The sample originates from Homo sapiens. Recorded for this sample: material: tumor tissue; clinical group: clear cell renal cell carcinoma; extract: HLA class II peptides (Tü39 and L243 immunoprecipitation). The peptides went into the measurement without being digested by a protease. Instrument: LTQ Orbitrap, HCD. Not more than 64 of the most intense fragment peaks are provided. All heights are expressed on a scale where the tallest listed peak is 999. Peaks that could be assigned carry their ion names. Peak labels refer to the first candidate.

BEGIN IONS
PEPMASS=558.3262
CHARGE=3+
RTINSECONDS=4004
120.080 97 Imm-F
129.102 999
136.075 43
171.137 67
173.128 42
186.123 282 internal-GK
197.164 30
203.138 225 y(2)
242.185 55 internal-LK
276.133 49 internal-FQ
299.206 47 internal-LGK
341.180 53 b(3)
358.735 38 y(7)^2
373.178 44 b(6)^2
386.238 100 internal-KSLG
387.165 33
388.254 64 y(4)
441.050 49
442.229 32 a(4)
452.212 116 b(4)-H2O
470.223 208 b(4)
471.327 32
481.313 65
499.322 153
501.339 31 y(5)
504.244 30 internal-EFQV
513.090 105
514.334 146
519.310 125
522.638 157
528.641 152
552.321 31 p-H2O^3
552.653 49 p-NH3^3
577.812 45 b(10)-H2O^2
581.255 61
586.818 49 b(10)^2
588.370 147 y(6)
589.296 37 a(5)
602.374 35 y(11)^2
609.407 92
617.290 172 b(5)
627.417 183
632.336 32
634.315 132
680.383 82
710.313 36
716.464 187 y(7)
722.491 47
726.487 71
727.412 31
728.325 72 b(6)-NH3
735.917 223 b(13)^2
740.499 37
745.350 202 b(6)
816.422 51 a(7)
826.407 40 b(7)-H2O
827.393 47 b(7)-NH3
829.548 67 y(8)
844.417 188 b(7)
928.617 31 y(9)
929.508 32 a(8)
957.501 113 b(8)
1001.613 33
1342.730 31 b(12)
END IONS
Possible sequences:
1) [Gln->pyro-Glu]-QTKEFQVLKSLGKLA | 0.99
Theoretical neutral mass: 1671.9560 Da | Precursor error: +0.5 ppm | Share of listed intensity explained: 52% | Cleavages seen: 11 of 14 | From protein: Beta-galactoside alpha-2,6-sialyltransferase 1 (ST6GAL1, P15907) | Protein positions: 41-55 | Species: Homo sapiens